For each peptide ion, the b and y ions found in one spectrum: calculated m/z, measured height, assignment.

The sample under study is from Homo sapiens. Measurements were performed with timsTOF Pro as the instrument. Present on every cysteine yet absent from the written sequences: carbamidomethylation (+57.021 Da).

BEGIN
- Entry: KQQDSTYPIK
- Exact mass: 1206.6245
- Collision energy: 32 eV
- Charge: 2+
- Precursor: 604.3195
Ion m/z|RelativeIntensity|Annotation
1079.537|96|y9
1061.526|57|b9
951.478|41|y8
948.442|78|b8
851.389|97|b7
708.393|77|y6
688.326|82|b6
621.361|73|y5
587.278|44|b5
385.219|54|b3
357.250|100|y3
260.197|54|y2
END

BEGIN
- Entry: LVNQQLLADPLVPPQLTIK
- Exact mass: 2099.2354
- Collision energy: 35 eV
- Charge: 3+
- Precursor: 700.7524
Ion m/z|RelativeIntensity|Annotation
1291.762|13|y12
1205.689|35|b11
1105.698|35|y10
1008.645|31|y9
995.552|37|b9
895.561|75|y8
880.525|28|b8
809.488|66|b7
796.493|100|y7
699.440|35|y6
696.404|42|b6
602.387|59|y5
583.320|54|b5
553.353|74|y10²⁺
474.329|47|y4
455.261|47|b4
398.750|16|y7²⁺
END

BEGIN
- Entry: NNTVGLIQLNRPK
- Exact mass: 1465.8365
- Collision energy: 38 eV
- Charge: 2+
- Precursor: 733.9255
Ion m/z|RelativeIntensity|Annotation
1238.758|19|y11
1223.686|9|b11
1137.710|28|y10
1067.584|5|b10
1038.642|79|y9
981.620|8|y8
953.541|12|b9
868.536|72|y7
840.457|10|b8
755.452|100|y6
712.399|16|b7
627.394|35|y5
599.315|31|b6
514.310|22|y4
486.231|16|b5
429.209|8|b4
400.267|13|y3
330.141|39|b3
244.166|10|y2
229.093|16|b2
END

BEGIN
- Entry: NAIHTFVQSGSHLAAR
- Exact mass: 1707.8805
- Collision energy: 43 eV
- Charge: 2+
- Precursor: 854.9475
Ion m/z|RelativeIntensity|Annotation
1534.776|17|b15
1273.665|59|y12
1172.617|83|y11
1025.549|43|y10
926.480|47|y9
798.422|100|y8
711.390|43|y7
684.346|77|b6
537.278|53|b5
436.230|66|b4
430.277|49|y4
END

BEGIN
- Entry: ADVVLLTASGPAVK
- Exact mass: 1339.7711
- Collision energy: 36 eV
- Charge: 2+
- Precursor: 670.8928
Ion m/z|RelativeIntensity|Annotation
1055.646|37|y11
956.578|55|y10
870.493|48|b9
843.493|100|y9
730.409|57|y8
712.424|40|b7
629.362|41|y7
611.376|41|b6
558.325|60|y6
498.292|53|b5
471.293|38|y5
414.271|38|y4
385.208|33|b4
286.140|85|b3
END

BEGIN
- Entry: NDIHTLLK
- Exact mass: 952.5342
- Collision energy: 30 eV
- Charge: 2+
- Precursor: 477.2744
Ion m/z|RelativeIntensity|Annotation
839.499|28|y7
807.436|42|b7
724.472|73|y6
694.352|10|b6
611.388|100|y5
581.268|41|b5
480.220|29|b4
474.329|79|y4
373.281|31|y3
260.197|36|y2
END

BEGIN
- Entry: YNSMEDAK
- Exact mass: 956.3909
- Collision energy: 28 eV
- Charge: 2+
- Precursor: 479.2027
Ion m/z|RelativeIntensity|Annotation
794.335|19|y7
680.292|50|y6
593.260|64|y5
462.219|71|y4
278.114|100|b2
218.150|40|y2
END

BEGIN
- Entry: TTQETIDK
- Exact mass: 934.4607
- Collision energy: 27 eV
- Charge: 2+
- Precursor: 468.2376
Ion m/z|RelativeIntensity|Annotation
834.420|34|y7
733.373|100|y6
605.314|53|y5
476.271|77|y4
375.224|82|y3
262.140|79|y2
END

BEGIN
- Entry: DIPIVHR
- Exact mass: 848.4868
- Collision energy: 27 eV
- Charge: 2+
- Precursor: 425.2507
Ion m/z|RelativeIntensity|Annotation
621.383|100|y5
524.330|98|y4
439.255|14|b4
411.246|31|y3
312.178|10|y2
229.118|24|b2
END

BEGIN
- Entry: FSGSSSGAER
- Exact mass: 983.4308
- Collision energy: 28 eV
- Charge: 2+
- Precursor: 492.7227
Ion m/z|RelativeIntensity|Annotation
837.370|100|y9
750.338|62|y8
693.316|22|y7
681.284|13|b8
606.284|67|y6
519.252|21|y5
432.220|15|y4
375.199|15|y3
304.162|22|y2
292.129|16|b3
235.108|17|b2
END